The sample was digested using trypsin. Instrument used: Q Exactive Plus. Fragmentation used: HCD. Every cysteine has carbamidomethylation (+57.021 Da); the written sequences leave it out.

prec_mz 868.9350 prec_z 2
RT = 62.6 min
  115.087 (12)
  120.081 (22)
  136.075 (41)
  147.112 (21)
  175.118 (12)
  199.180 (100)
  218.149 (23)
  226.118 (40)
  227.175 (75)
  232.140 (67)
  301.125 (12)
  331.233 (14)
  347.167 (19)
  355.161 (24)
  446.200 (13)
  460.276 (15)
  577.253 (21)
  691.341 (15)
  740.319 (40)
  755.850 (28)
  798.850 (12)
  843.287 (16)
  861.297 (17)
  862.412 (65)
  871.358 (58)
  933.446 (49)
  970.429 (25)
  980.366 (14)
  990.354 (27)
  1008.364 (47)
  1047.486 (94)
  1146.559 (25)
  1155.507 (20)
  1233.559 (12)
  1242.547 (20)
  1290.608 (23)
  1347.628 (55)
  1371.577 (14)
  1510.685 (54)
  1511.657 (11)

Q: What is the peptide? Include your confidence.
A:
* IIYGGSVNAGNCAELAK 0.99

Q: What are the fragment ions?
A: immonium Y = 136.075, y(1) = 147.112, a(2) = 199.180, y(2) = 218.149, b(2) = 227.175, y(3) = 331.233, y(4) = 460.276, y(6) = 691.341, y(15)^2 = 755.850, y(8) = 862.412, y(9) = 933.446, y(10) = 1047.486, y(11) = 1146.559, y(13) = 1290.608, y(14) = 1347.628, y(15) = 1510.685

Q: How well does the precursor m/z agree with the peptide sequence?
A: Error -0.5 ppm vs. calculated m/z 868.9354.

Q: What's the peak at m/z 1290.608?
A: At m/z 1290.608: y(13), corresponding to the last 13 residues (GSVNAGNCAELAK), charge 1+.

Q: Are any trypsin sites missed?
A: No.